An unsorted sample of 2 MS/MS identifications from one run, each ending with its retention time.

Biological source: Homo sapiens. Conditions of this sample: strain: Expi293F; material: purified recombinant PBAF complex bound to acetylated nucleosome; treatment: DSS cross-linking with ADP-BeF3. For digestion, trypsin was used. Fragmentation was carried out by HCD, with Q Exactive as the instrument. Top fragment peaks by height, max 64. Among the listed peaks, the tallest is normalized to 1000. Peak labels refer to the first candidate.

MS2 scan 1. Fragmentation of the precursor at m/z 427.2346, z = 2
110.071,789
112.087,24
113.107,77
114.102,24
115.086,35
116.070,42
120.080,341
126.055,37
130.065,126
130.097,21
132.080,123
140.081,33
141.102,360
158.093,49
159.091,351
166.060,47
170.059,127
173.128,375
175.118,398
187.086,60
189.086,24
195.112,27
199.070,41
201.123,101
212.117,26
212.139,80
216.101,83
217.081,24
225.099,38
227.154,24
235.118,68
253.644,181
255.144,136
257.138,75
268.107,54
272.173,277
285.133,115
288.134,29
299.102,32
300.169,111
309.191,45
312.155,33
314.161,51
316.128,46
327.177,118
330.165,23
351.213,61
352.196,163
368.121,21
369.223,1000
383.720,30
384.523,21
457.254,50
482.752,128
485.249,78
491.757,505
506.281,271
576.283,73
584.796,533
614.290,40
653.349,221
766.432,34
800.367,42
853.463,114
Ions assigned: Imm-H = 110.071, Imm-R-NH3 = 112.087, Imm-F = 120.080, y1-NH3 = 158.093, a2 = 173.128, y1 = 175.118, internal PP = 195.112, b2 = 201.123, internal HP = 235.118, y4++ = 253.644, y2-NH3 = 255.144, internal FH-CO = 257.138, y2 = 272.173, internal FH = 285.133, y5++ = 327.177, y3-H2O = 351.213, y3-NH3 = 352.196, y3 = 369.223, y6++ = 383.720, a4 = 457.254, b4 = 485.249, y4 = 506.281, y5 = 653.349, y6 = 766.432, parent = 853.463
Peptide matches:
- SLFHPPR	high
RT: 82.5 min

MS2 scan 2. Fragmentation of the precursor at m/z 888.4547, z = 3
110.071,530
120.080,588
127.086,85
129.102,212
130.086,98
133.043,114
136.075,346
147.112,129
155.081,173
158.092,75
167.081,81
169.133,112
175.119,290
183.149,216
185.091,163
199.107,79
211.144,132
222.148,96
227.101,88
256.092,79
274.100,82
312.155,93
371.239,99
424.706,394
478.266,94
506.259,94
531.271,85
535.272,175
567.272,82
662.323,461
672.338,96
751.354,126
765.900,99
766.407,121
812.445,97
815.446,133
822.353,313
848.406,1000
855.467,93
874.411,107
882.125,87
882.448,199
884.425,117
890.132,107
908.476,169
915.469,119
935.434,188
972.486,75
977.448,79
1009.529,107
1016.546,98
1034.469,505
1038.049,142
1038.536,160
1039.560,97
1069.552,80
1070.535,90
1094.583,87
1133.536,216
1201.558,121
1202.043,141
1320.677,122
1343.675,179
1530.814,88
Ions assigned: Imm-H = 110.071, internal PG-CO = 127.086, Imm-C(cam) = 133.043, Imm-Y = 136.075, internal PG = 155.081, y1-NH3 = 158.092, y1 = 175.119, internal PI-CO = 183.149, internal EP-CO = 199.107, internal PI = 211.144, internal EP = 227.101, b3-H2O = 256.092, b3 = 274.100, internal PVD = 312.155, y3 = 371.239, y7++ = 424.706, y4 = 531.271, y10++ = 567.272, y12++ = 672.338, y6 = 751.354, b16++ = 815.446, y7 = 848.406, parent-H2O+++ = 882.448, b18++ = 908.476, y8 = 977.448, b10 = 1009.529, y9 = 1034.469, y20++ = 1094.583, y10 = 1133.536, b13 = 1320.677, y12 = 1343.675, b15 = 1530.814
Peptide matches:
- DGTTTLGLLHPVDPIVGEPGYC(+57.02)PVR	high
RT: 92.0 min